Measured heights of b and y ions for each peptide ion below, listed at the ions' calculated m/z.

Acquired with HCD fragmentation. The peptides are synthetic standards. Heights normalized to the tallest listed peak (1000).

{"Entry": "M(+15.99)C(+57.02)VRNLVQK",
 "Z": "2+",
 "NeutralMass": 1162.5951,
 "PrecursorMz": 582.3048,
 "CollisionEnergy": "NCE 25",
 "productMz": [147.113, 275.171, 308.073, 339.147, 374.240, 395.689, 407.142, 445.223, 487.324, 508.787, 509.252, 563.243, 601.367, 677.286, 757.468, 790.370, 856.536, 889.438, 1017.497],
 "ab": [410, 490, 60, 20, 120, 240, 50, 190, 20, 20, 300, 30, 20, 40, 60, 210, 50, 1000, 430],
 "ion": ["y1", "y2", "b2", "b5(2+)", "y3", "b6(2+)", "b3", "b7(2+)", "y4", "y8(2+)", "b8(2+)", "b4", "y5", "b5", "y6", "b6", "y7", "b7", "b8"]}

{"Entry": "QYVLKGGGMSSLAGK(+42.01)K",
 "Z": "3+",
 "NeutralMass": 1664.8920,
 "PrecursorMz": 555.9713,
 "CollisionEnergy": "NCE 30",
 "productMz": [147.113, 223.142, 279.684, 292.129, 317.218, 366.716, 374.240, 391.198, 445.277, 504.282, 558.361, 581.816, 638.358, 645.393, 687.892, 732.425, 760.401, 769.424, 863.466, 977.508, 1034.530],
 "ab": [270, 20, 60, 90, 120, 10, 440, 60, 1000, 10, 360, 360, 260, 380, 430, 420, 20, 110, 40, 50, 230],
 "ion": ["y1", "y4(2+)", "y5(2+)", "b2", "y2", "y7(2+)", "y3", "b3", "y4", "b4", "y5", "y12(2+)", "y13(2+)", "y6", "y14(2+)", "y7", "b15(2+)", "y15(2+)", "y8", "y10", "y11"]}

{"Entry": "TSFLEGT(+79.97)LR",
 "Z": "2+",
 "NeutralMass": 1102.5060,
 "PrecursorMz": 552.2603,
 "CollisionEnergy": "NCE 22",
 "productMz": [175.119, 189.087, 288.203, 336.155, 384.686, 449.239, 458.220, 469.217, 501.736, 526.238, 578.282, 635.304, 655.281, 768.365, 915.434, 1002.466],
 "ab": [130, 460, 180, 520, 40, 360, 1000, 40, 120, 690, 220, 20, 1000, 990, 750, 60],
 "ion": ["y1", "b2", "y2", "b3", "y6(2+)", "b4", "y7(2+)", "y3", "y8(2+)", "y4", "b5", "b6", "y5", "y6", "y7", "y8"]}

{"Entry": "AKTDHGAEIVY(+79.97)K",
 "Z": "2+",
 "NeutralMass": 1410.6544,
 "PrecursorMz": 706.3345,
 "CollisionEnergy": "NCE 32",
 "productMz": [147.113, 200.139, 301.187, 390.142, 405.691, 416.214, 462.233, 489.211, 498.731, 511.767, 553.273, 556.245, 602.295, 606.768, 610.294, 633.282, 670.816, 681.331, 731.338, 802.375, 810.374, 859.396, 923.458, 996.455, 1022.527, 1111.482, 1212.530, 1265.556],
 "ab": [160, 170, 70, 1000, 40, 180, 80, 330, 150, 60, 210, 80, 130, 380, 60, 40, 130, 60, 100, 80, 240, 400, 360, 390, 450, 130, 210, 140],
 "ion": ["y1", "b2", "b3", "y2", "b8(2+)", "b4", "b9(2+)", "y3", "y8(2+)", "b10(2+)", "b5", "y9(2+)", "y4", "y10(2+)", "b6", "b11(2+)", "y11(2+)", "b7", "y5", "y6", "b8", "y7", "b9", "y8", "b10", "y9", "y10", "b11"]}

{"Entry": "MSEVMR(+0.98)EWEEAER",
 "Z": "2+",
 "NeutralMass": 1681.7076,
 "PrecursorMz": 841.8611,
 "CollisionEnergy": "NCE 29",
 "productMz": [175.119, 219.080, 304.162, 348.122, 375.199, 447.191, 504.241, 578.231, 633.284, 819.363, 948.406, 1105.491, 1236.531, 1335.600],
 "ab": [140, 100, 60, 620, 220, 400, 210, 70, 350, 740, 1000, 320, 390, 80],
 "ion": ["y1", "b2", "y2", "b3", "y3", "b4", "y4", "b5", "y5", "y6", "y7", "y8", "y9", "y10"]}

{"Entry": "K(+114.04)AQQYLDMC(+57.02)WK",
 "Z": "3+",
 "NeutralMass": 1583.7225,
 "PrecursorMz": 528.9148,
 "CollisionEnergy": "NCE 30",
 "productMz": [147.113, 221.624, 285.653, 312.635, 314.182, 333.192, 367.185, 426.691, 442.241, 493.223, 570.299, 624.263, 733.363, 739.290, 846.447, 852.374, 961.474, 1015.438],
 "ab": [60, 30, 50, 10, 140, 160, 30, 20, 180, 210, 530, 260, 390, 1000, 20, 410, 20, 80],
 "ion": ["y1", "b3(2+)", "b4(2+)", "y4(2+)", "b2", "y2", "b5(2+)", "y6(2+)", "b3", "y3", "b4", "y4", "b5", "y5", "b6", "y6", "b7", "y7"]}

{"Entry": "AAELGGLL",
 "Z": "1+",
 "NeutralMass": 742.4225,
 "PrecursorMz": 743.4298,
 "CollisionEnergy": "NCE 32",
 "productMz": [143.081, 245.186, 272.124, 359.229, 385.208, 442.230, 472.313, 499.251, 612.335],
 "ab": [340, 100, 1000, 90, 220, 150, 130, 670, 240],
 "ion": ["b2", "y2", "b3", "y4", "b4", "b5", "y5", "b6", "b7"]}

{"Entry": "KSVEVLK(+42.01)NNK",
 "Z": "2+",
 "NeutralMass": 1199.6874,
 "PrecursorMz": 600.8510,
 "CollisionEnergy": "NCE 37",
 "productMz": [147.113, 216.134, 261.156, 315.203, 375.199, 444.245, 543.314, 545.304, 656.398, 658.388, 757.457, 826.503, 886.499, 940.546, 985.568, 1054.589, 1072.600],
 "ab": [225, 250, 350, 125, 800, 175, 300, 1000, 275, 825, 575, 125, 625, 75, 500, 125, 800],
 "ion": ["y1", "b2", "y2", "b3", "y3", "b4", "b5", "y4", "b6", "y5", "y6", "b7", "y7", "b8", "y8", "b9", "y9"]}

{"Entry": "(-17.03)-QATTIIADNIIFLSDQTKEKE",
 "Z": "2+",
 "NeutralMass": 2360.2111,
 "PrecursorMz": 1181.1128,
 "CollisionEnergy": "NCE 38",
 "productMz": [183.076, 276.155, 284.124, 385.172, 405.198, 498.256, 533.293, 611.340, 634.341, 682.377, 762.399, 877.426, 911.447, 964.458, 1024.531, 1077.542, 1224.611, 1337.695, 1564.822, 1750.886],
 "ab": [50, 210, 190, 1000, 120, 850, 270, 410, 240, 80, 130, 100, 50, 350, 170, 280, 410, 240, 70, 100],
 "ion": ["b2", "y2", "b3", "b4", "y3", "b5", "y4", "b6", "y5", "b7", "y6", "y7", "b9", "y8", "b10", "y9", "y10", "y11", "y13", "y15"]}

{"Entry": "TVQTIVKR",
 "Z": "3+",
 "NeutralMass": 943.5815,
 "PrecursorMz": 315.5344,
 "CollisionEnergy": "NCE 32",
 "productMz": [175.119, 201.123, 303.214, 402.282, 515.366, 616.414, 744.473],
 "ab": [1000, 110, 300, 400, 200, 230, 50],
 "ion": ["y1", "b2", "y2", "y3", "y4", "y5", "y6"]}

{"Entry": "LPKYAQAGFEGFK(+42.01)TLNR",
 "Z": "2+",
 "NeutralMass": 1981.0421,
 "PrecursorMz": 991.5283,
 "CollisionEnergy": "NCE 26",
 "productMz": [175.119, 211.144, 339.239, 502.302, 503.294, 573.340, 673.399, 701.398, 772.435, 877.489, 886.460, 934.986, 1006.532, 1153.600, 1210.621, 1281.659, 1409.717, 1480.754, 1643.818],
 "ab": [190, 170, 390, 410, 410, 500, 110, 660, 640, 390, 650, 1000, 170, 210, 890, 960, 340, 710, 480],
 "ion": ["y1", "b2", "b3", "b4", "y4", "b5", "y5", "b6", "b7", "y7", "y15(2+)", "y16(2+)", "y8", "y9", "y10", "y11", "y12", "y13", "y14"]}

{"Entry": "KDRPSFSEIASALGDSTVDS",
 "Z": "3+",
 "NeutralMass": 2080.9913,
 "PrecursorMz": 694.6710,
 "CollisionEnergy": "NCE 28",
 "productMz": [106.050, 221.077, 244.129, 320.145, 400.230, 474.233, 530.775, 566.293, 609.809, 645.328, 701.870, 730.381, 731.383, 787.894, 793.357, 831.410, 881.934, 931.468, 947.458, 988.982, 1060.542, 1131.579, 1218.611, 1289.648],
 "ab": [270, 1000, 40, 90, 40, 120, 180, 260, 220, 760, 480, 200, 80, 640, 30, 230, 450, 280, 110, 190, 60, 110, 50, 50],
 "ion": ["y1", "y2", "b2", "y3", "b3", "b8(2+)", "b9(2+)", "b10(2+)", "b11(2+)", "b12(2+)", "b13(2+)", "b14(2+)", "b6", "b15(2+)", "y8", "b16(2+)", "b17(2+)", "b18(2+)", "b8", "b19(2+)", "b9", "b10", "b11", "b12"]}

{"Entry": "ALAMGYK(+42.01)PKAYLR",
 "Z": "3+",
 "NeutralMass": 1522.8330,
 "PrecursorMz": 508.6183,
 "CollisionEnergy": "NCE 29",
 "productMz": [175.119, 185.128, 256.166, 451.266, 459.282, 540.814, 569.324, 634.845, 670.363, 726.905, 747.451, 917.557, 1137.641],
 "ab": [30, 250, 80, 20, 60, 70, 470, 470, 1000, 40, 320, 50, 40],
 "ion": ["y1", "b2", "b3", "y3", "y7(2+)", "y8(2+)", "y9(2+)", "y10(2+)", "y11(2+)", "y12(2+)", "y6", "y7", "y9"]}